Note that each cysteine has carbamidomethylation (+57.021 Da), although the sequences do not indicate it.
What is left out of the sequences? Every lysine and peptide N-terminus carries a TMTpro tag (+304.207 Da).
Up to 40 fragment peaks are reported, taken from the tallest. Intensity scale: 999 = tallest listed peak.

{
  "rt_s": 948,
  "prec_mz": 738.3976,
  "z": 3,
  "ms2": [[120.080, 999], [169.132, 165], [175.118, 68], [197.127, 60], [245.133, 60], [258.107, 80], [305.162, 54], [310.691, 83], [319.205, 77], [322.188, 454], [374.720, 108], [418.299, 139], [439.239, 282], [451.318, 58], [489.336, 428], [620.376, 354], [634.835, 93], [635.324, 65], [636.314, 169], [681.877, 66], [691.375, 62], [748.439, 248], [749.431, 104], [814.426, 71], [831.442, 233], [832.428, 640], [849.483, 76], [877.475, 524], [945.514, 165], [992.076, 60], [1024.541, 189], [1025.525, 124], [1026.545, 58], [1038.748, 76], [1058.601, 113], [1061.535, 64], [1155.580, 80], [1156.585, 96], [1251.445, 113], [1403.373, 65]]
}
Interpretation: LAMQEFMILPVGAAN(+0.98)FR
Match probability: 98%
Could also be: none
Modified residues: deamidation on N15; Formula: C95[13C]7H162N22[15N]2O26S2; Theoretical neutral mass: 2212.1709 Da; Intensity explained: 74%; Backbone bonds with an ion: 12 of 16; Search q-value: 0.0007; Neutral mass: 2212.171 Da
Fragment assignments: 120.080 is imm(F), 169.132 is int. PV-CO, 175.118 is y1, 197.127 is int. PV, 245.133 is int. MI, 258.107 is int. QE, 305.162 is y2-NH3, 322.188 is y2, 418.299 is b1, 489.336 is b2, 620.376 is b3, 636.314 is y6, 748.439 is b4, 832.428 is y8, 849.483 is a5, 877.475 is b5, 945.514 is y9, 1024.541 is b6, 1058.601 is y10, 1155.580 is b7, 1156.585 is b7 isotope

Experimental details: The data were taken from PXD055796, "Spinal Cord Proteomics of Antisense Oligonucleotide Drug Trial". The sample comes from Homo sapiens. Recorded for this sample: run type: fraction series; material: spinal cord tissue; extract: high-pH reversed-phase peptide fraction; fraction: 24. Cleavage enzyme: trypsin. Spectra from Orbitrap Astral, fragmentation method HCD.